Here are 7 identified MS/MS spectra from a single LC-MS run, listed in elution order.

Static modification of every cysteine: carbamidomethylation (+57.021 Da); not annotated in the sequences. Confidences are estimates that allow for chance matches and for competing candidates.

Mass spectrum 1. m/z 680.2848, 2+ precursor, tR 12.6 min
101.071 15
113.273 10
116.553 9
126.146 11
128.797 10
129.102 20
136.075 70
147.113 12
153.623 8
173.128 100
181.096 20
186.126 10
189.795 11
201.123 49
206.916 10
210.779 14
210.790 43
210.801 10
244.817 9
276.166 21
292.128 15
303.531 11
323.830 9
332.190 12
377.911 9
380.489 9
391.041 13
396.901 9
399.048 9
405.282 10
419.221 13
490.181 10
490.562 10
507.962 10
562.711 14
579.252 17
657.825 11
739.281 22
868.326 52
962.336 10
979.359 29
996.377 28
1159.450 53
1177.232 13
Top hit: TVYQECCSGQK, high
Mods: only the fixed ones; Precursor error: -3.3 ppm; Intensity explained: 60%; Bond coverage: 8 of 10
Fragment annotation: {"Q immonium": 101.071, "y1-H2O": 129.102, "Y immonium": 136.075, "y1": 147.113, "a2": 173.128, "b2": 201.123, "int(YQ)": 292.128, "y3": 332.190, "y4": 419.221, "y8-NH3++": 490.181, "y5": 579.252, "y6": 739.281, "y7": 868.326, "y8-NH3": 979.359, "y8": 996.377, "y9": 1159.450}

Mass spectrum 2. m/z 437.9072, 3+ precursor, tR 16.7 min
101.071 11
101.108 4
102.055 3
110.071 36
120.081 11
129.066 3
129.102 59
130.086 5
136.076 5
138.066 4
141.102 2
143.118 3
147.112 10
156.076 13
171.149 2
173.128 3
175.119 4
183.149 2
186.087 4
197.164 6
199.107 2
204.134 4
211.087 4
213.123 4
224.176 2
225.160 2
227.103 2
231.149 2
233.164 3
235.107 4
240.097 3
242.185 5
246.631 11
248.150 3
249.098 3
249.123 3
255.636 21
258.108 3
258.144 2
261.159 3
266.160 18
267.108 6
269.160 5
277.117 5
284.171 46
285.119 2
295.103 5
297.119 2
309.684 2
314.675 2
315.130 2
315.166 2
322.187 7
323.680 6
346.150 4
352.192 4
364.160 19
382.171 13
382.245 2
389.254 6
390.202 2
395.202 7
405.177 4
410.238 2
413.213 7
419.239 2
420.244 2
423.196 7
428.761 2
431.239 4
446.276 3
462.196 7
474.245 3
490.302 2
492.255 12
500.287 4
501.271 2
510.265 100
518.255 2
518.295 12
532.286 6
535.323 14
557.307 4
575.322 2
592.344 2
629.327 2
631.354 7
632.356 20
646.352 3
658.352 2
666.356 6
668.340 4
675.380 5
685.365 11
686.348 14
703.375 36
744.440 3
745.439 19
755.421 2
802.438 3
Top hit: KLFEQGVPEHK, high
Mods: none; Precursor error: +1.1 ppm; Intensity explained: 72%; Bond coverage: 9 of 10
Fragment annotation: {"Q immonium": 101.071, "a1": 101.108, "E immonium": 102.055, "H immonium": 110.071, "F immonium": 120.081, "y1-H2O": 129.102, "y1-NH3": 130.086, "y1": 147.112, "int(QG)": 186.087, "int(PE-CO)": 199.107, "b2-H2O": 224.176, "b2-NH3": 225.160, "int(PE)": 227.103, "int(LF-CO)": 233.164, "int(EQ-H2O)": 240.097, "b2": 242.185, "y4-H2O++": 246.631, "int(EH-H2O)": 249.098, "int(FE-CO)": 249.123, "y4++": 255.636, "int(EQ)": 258.108, "int(LF)": 261.159, "y2-H2O": 266.160, "int(EH)": 267.108, "int(FE)": 277.117, "y2": 284.171, "int(EQG-H2O)": 297.119, "b5-H2O++": 314.675, "int(EQG)": 315.130, "b5-NH3++": 315.166, "b5++": 323.680, "int(PEH-H2O)": 346.150, "b6++": 352.192, "int(PEH)": 364.160, "b3": 389.254, "int(LFE)": 390.202, "y3-H2O": 395.202, "int(FEQ)": 405.177, "y3": 413.213, "int(FEQG)": 462.196, "a4": 490.302, "y4-H2O": 492.255, "b4-H2O": 500.287, "b4-NH3": 501.271, "y4": 510.265, "int(LFEQ)": 518.255, "b4": 518.295, "b5-NH3": 629.327, "b5": 646.352, "y6": 666.356, "a6": 675.380, "b6-H2O": 685.365, "b6-NH3": 686.348, "b6": 703.375, "b7": 802.438}

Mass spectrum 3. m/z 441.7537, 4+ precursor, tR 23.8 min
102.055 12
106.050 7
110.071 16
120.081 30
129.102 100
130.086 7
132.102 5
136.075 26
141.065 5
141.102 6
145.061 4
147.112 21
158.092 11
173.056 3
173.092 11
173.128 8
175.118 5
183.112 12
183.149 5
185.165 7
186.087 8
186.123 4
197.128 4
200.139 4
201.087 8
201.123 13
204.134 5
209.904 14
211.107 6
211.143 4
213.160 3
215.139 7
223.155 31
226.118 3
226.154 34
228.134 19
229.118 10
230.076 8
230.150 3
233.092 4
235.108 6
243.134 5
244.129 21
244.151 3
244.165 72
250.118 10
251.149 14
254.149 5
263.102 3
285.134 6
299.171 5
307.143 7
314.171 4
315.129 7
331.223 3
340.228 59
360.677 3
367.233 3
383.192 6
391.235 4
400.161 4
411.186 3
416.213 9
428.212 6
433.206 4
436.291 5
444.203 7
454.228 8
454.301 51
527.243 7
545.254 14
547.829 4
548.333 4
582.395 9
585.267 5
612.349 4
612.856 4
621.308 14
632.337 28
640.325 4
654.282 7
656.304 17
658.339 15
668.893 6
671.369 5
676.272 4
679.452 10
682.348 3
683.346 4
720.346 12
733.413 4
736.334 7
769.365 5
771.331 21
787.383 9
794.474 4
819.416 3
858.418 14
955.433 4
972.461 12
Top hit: INAEIEATKDPKPLPK, high
Mods: none; Precursor error: +1.6 ppm; Intensity explained: 43%; Bond coverage: 11 of 15
Fragment annotation: {"E immonium": 102.055, "y1-H2O": 129.102, "y1-NH3": 130.086, "y1": 147.112, "a2": 200.139, "b2-NH3": 211.107, "y2-H2O": 226.154, "b2": 228.134, "y2": 244.165, "b3": 299.171, "int(AEI)": 314.171, "int(NAE)": 315.129, "y6++": 340.228, "b4-NH3": 411.186, "int(ATKD)": 416.213, "b4": 428.212, "y4-H2O": 436.291, "y4": 454.301, "y10++": 547.829, "y10++ M+1": 548.333, "y5": 582.395, "y11++": 612.349, "y11++ M+1": 612.856, "y12++": 668.893, "y6": 679.452, "y13++": 733.413, "y7": 794.474}

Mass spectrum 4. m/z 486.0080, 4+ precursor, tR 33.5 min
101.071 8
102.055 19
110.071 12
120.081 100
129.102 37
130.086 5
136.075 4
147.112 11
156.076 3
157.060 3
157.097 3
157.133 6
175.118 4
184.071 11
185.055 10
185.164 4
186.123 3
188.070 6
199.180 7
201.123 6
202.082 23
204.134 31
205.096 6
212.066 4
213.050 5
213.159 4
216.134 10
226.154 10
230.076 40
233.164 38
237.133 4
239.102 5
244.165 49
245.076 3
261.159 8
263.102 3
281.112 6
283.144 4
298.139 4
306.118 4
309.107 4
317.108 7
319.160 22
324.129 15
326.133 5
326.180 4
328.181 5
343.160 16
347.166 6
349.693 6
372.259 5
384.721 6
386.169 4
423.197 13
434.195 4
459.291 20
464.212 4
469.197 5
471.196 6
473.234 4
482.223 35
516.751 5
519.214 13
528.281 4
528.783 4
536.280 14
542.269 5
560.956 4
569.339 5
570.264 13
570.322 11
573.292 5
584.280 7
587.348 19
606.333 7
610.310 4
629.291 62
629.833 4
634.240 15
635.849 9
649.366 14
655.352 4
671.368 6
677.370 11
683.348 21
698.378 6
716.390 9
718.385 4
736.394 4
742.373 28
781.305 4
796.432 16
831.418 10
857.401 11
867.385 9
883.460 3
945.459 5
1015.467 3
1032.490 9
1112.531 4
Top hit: LFGEHVLLSNDEQSKPK, high
Mods: none; Precursor error: +1.3 ppm; Intensity explained: 47%; Bond coverage: 13 of 16
Fragment annotation: {"Q immonium": 101.071, "E immonium": 102.055, "H immonium": 110.071, "F immonium": 120.081, "y1-H2O": 129.102, "y1-NH3": 130.086, "y1": 147.112, "y2-H2O": 226.154, "a2": 233.164, "y2": 244.165, "b2": 261.159, "int(GEH-H2O)": 306.118, "int(SND)": 317.108, "int(GEH)": 324.129, "y6-H2O++": 349.693, "y3": 372.259, "int(GEHV)": 423.197, "y4": 459.291, "int(FGEH)": 471.196, "y8++": 473.234, "y9++": 516.751, "y15+++": 560.956, "y5-H2O": 569.339, "y5-NH3": 570.322, "y10++": 573.292, "b5": 584.280, "y5": 587.348, "y11++": 629.833, "a6": 655.352, "b6": 683.348, "y6-H2O": 698.378, "y6": 716.390, "b7": 796.432, "y7": 831.418, "y8": 945.459, "y9-NH3": 1015.467, "y9": 1032.490}

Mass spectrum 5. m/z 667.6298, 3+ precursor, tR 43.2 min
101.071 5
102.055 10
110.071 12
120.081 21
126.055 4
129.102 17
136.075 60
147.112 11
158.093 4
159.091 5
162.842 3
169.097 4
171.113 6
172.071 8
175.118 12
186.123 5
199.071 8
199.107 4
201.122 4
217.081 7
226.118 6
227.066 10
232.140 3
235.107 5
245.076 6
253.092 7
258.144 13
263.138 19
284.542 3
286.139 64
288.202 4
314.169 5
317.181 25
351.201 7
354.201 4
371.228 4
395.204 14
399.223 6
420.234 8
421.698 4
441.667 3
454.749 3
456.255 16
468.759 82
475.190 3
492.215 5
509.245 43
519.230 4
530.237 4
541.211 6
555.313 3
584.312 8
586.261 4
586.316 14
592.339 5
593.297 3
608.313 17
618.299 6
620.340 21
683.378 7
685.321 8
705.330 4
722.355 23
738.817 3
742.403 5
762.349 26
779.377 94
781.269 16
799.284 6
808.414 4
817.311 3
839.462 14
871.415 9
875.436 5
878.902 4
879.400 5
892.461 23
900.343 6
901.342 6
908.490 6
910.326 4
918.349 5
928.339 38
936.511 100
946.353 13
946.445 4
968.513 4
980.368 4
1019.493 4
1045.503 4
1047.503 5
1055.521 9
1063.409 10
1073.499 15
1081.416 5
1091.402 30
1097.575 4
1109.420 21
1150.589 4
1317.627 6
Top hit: EDGSGTHDFYIGNVNYGR, high
Mods: none; Precursor error: +0.8 ppm; Intensity explained: 46%; Bond coverage: 12 of 17
Fragment annotation: {"a1": 102.055, "H immonium": 110.071, "F immonium": 120.081, "Y immonium": 136.075, "y1-NH3": 158.093, "int(IG)": 171.113, "int(GN)": 172.071, "y1": 175.118, "a2": 217.081, "b2-H2O": 227.066, "y2": 232.140, "b2": 245.076, "int(HD)": 253.092, "y3": 395.204, "y4-NH3": 492.215, "y4": 509.245, "y5": 608.313, "y6-NH3": 705.330, "y6": 722.355, "y7-NH3": 762.349, "y7": 779.377, "b8-H2O": 781.269, "b8": 799.284, "y8-NH3": 875.436, "y16++": 878.902, "y16++ M+1": 879.400, "y8": 892.461, "b9-H2O": 928.339, "b9": 946.353, "y9": 1055.521, "a10": 1081.416, "b10-H2O": 1091.402, "b10": 1109.420, "y11": 1317.627}

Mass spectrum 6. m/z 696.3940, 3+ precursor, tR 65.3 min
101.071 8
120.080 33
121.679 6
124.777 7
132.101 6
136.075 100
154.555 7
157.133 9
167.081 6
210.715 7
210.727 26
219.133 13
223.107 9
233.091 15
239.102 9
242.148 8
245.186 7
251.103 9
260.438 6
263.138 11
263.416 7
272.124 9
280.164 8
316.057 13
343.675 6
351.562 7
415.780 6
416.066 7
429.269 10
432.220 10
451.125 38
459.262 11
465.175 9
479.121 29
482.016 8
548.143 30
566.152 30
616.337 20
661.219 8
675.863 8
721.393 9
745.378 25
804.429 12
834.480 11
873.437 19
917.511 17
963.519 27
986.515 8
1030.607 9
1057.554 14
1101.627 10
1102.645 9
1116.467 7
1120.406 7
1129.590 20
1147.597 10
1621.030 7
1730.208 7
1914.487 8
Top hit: APAHVSLQLLALQEALQER, fairly high
Mods: none; Precursor error: +3.2 ppm; Intensity explained: 20%; Bond coverage: 8 of 18
Fragment annotation: {"Q immonium": 101.071, "y3": 432.220, "b9++": 459.262, "y5": 616.337, "y6": 745.378, "b8": 804.429, "y7": 873.437, "b9": 917.511, "y8": 986.515, "b10": 1030.607, "y9": 1057.554, "b11": 1101.627}

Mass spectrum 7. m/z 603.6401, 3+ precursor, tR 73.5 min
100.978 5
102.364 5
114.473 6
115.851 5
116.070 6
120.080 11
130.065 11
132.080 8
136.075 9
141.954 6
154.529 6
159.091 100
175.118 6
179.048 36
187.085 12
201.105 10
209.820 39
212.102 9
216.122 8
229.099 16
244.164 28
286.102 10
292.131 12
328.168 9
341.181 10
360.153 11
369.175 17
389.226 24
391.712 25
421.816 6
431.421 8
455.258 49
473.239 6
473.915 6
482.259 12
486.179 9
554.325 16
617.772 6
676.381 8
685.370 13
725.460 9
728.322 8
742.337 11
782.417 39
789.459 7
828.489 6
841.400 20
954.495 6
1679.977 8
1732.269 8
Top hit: IPFDPDGVWPMVPNPK, high
Mods: none; Precursor error: +1.0 ppm; Intensity explained: 56%; Bond coverage: 8 of 15
Fragment annotation: {"F immonium": 120.080, "W immonium": 159.091, "int(PM-CO)": 201.105, "int(PN)": 212.102, "int(PM)": 229.099, "y2": 244.164, "int(PMV)": 328.168, "y3-NH3": 341.181, "int(PFD)": 360.153, "int(PDGV)": 369.175, "y7++": 391.712, "y4": 455.258, "b4": 473.239, "y5": 554.325, "y6": 685.370, "b7": 742.337, "y7": 782.417, "b8": 841.400}

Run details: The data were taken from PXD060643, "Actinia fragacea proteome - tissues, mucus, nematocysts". Derived from Actinia fragacea. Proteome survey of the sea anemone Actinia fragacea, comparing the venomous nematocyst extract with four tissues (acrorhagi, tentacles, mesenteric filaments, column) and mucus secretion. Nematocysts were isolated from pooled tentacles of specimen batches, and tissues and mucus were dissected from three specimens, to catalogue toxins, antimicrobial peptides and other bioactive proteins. Recorded for this sample: extract: SDT buffer protein extract, trypsin digest. The digesting enzyme was trypsin. For these measurements the instrument was Q Exactive HF.